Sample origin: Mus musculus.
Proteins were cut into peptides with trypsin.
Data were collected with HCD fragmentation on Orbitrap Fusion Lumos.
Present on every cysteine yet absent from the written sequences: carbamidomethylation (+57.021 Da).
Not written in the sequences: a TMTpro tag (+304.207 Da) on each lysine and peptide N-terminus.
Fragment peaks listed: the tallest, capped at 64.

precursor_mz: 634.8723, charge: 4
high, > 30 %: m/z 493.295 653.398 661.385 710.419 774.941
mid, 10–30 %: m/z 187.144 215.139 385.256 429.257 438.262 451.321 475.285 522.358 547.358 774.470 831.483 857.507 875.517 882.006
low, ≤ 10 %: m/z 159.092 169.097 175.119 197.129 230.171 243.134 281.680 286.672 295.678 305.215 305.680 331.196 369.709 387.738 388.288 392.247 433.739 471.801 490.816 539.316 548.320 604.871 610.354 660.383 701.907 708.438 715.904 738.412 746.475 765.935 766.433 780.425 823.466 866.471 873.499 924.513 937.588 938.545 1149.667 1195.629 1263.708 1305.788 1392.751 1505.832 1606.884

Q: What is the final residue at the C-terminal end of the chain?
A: It is arginine (R).

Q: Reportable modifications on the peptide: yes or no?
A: No modifications to list.

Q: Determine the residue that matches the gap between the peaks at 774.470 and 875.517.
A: Gap 101.047: threonine (T), residue mass 101.048.

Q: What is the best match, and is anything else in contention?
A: {"STPAITLENPDIKYPLR": "very high"}

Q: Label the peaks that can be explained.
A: 169.097 -> internal-PA; 175.119 -> y1; 187.144 -> internal-IT-28; 197.129 -> internal-IT-18; 215.139 -> internal-IT; 243.134 -> internal-LE; 305.215 -> cleaved tag; 385.256 -> y3; 392.247 -> b1; 475.285 -> b2-18; 490.816 -> y5^2; 493.295 -> b2; 547.358 -> y6^2; 548.320 -> y4; 604.871 -> y7^2; 653.398 -> y8^2; 661.385 -> b4; 701.907 -> y9-17^2; 710.419 -> y9^2; 746.475 -> a5; 765.935 -> y10-18^2; 766.433 -> y10-17^2; 774.470 -> b5; 774.941 -> y10^2; 831.483 -> y11^2; 857.507 -> b6-18; 873.499 -> y12-17^2; 875.517 -> b6; 882.006 -> y12^2; 938.545 -> y13^2; 1305.788 -> y8

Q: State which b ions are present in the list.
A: b1, b2, b4, b5 and b6.

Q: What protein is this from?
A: NADH-cytochrome b5 reductase 3 (Cyb5r3, Q9DCN2), residues 30 to 46.

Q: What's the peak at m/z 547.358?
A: m/z 547.358 = y6^2; the last 6 residues (IKYPLR), charge 2+.

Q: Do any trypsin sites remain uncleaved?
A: Total missed: 1 (after K13).